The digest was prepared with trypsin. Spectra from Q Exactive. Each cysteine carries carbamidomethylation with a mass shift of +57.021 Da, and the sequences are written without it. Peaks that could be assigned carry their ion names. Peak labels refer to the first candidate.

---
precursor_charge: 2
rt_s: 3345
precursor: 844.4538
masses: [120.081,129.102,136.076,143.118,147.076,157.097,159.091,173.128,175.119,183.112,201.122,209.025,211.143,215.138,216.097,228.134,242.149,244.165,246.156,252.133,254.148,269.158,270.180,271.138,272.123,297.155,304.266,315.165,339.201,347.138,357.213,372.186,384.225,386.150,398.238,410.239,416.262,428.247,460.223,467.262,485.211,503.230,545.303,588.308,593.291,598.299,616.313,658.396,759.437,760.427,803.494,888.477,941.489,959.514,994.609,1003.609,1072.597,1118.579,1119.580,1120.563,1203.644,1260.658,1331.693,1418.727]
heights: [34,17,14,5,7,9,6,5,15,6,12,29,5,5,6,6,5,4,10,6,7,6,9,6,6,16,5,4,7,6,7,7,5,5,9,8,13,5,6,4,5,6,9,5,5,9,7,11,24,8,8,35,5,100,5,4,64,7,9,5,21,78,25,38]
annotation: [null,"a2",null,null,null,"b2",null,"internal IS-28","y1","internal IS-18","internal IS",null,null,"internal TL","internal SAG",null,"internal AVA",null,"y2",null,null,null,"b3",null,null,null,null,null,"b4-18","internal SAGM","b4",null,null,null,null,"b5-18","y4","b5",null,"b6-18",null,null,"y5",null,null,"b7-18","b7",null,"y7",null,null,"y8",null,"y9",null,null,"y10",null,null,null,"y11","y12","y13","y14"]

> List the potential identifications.
GVISAGMIAETLEAVAR, 99%